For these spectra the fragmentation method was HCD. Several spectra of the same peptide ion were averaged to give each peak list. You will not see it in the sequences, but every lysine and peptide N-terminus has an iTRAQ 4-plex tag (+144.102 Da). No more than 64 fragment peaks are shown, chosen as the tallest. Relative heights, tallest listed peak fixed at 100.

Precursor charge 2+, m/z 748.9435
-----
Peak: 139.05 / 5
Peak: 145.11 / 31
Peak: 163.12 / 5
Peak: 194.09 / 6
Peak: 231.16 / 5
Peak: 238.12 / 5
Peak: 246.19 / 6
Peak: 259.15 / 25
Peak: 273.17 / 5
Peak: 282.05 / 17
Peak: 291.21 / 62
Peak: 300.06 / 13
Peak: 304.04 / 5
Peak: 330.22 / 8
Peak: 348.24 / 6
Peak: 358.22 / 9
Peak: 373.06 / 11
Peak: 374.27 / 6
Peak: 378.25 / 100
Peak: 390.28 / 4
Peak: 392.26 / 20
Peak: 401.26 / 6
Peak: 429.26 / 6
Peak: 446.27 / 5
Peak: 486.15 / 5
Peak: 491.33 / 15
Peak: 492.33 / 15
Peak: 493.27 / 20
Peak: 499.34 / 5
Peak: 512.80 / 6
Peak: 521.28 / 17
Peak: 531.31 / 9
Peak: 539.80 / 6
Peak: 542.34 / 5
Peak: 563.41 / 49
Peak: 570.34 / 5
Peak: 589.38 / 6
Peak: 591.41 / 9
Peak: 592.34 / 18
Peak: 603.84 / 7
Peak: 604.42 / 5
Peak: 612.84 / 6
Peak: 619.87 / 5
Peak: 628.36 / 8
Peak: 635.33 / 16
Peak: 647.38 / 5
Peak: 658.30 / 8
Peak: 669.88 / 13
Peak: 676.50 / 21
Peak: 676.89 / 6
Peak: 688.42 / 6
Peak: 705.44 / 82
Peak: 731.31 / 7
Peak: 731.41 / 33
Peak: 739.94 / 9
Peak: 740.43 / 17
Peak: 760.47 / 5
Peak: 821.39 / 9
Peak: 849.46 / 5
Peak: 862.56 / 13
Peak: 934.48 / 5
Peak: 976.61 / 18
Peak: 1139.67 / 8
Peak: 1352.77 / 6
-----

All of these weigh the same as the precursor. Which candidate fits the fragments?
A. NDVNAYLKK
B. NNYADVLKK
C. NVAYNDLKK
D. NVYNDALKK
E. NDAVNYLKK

Answer: D
b and y ions matched in the spectrum: 8 for A, 8 for B, 13 for C, 16 for D and 8 for E.

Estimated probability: 99%
Marked peaks:
* 145.11 = tag ion
* 231.16 = a1
* 259.15 = b1
* 291.21 = y1
* 330.22 = a2
* 358.22 = b2
* 374.27 = y4^2
* 521.28 = b3
* 563.41 = y2
* 570.34 = y7^2
* 603.84 = b8^2
* 619.87 = y8^2
* 635.33 = b4
* 676.50 = y3
* 739.94 = precursor-18^2
* 740.43 = precursor-17^2
* 821.39 = b6
* 862.56 = y5
* 934.48 = b7
* 976.61 = y6
* 1139.67 = y7